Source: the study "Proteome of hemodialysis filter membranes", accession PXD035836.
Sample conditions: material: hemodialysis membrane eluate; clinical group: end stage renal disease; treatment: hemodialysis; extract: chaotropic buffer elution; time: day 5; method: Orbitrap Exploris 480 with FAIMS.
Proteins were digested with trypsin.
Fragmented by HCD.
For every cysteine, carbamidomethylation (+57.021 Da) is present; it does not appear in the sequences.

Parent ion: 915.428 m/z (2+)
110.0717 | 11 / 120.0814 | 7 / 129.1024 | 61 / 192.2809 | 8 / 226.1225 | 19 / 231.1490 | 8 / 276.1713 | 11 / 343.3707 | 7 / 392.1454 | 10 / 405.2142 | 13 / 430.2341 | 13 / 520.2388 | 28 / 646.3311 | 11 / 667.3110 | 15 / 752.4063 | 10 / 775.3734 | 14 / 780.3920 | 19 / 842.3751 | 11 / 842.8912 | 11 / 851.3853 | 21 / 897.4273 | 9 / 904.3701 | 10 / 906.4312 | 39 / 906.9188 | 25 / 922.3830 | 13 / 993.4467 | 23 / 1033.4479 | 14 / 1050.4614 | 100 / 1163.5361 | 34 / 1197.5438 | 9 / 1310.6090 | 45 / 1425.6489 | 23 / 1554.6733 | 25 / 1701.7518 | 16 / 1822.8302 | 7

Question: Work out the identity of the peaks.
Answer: 646.3311 (y5); 775.3734 (y6); 993.4467 (y8); 1050.4614 (y9); 1163.5361 (y10); 1310.6090 (y11); 1425.6489 (y12); 1554.6733 (y13); 1701.7518 (y14); 851.3853 (y14++); 276.1713 (b2); 405.2142 (b3); 520.2388 (b4); 667.3110 (b5); 780.3920 (b6); 842.3751 (b14++); 129.1024 (y1-H2O); 1033.4479 (y9-NH3); 906.4312 (precursor-H2O++); 906.9188 (precursor-NH3++); 392.1454 (int(FED)); 120.0814 (immonium F)

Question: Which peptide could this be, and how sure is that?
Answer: KFEDFLGSMENNRDK
Match probability: 0.99

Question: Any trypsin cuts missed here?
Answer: 2, C-terminal to K1 and R13.

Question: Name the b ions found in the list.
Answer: b2, b3, b4, b5, b6 and b14.